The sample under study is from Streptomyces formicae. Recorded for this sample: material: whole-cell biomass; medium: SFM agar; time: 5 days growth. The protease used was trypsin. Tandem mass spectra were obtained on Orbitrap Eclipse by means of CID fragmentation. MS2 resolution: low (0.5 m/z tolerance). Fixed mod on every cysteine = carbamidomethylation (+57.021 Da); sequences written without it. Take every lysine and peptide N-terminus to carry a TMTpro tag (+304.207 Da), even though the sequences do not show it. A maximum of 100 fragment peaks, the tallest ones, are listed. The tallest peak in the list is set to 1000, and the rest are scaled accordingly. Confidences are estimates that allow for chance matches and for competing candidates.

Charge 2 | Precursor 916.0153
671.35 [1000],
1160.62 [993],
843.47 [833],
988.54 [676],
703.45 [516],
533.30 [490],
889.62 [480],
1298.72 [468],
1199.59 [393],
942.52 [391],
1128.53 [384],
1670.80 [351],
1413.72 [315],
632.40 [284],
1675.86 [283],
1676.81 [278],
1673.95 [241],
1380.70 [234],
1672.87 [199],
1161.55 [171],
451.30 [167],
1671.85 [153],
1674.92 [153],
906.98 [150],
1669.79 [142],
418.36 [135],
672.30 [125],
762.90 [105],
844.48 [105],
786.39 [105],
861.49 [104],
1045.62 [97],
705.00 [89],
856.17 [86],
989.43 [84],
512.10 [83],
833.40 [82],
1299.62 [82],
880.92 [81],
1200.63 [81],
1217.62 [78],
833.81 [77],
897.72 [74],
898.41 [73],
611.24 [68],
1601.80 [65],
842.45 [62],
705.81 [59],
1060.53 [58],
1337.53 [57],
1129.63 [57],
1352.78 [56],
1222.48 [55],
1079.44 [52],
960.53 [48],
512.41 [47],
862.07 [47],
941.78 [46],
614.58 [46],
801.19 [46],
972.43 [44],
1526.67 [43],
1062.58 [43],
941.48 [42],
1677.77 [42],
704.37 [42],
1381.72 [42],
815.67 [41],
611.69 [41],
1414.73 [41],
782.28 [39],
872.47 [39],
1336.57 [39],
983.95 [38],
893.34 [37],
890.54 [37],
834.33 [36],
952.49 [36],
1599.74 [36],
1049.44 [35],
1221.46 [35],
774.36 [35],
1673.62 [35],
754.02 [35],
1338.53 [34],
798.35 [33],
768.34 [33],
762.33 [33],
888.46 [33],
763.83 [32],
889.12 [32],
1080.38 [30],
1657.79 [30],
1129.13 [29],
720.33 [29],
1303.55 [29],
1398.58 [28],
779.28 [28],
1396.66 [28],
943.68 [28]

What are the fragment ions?
y1 451.30
y3 671.35
y4 786.39
y5 843.47
y6 942.52
y7 1128.53
y8 1199.59
y9 1298.72
y10 1413.72
b1 418.36
b2 533.30
b3 632.40
b4 703.45
b5 889.62
b6 988.54
b7 1045.62
b8 1160.62
b9 1217.62
b10 1380.70
y4-H2O 768.34
y10-NH3 1396.66
a5 861.49
a6 960.53
prec-H2O++ 906.98
y3 M+1 672.30
b4 M+1 704.37
y5 M+1 844.48
b5 M+1 890.54
y6 M+1 943.68
b6 M+1 989.43
b8 M+1 1161.55
y8 M+1 1200.63
y9 M+1 1299.62
b10 M+1 1381.72
y10 M+1 1414.73

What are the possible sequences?
* LDVAWVGDGYK (secure)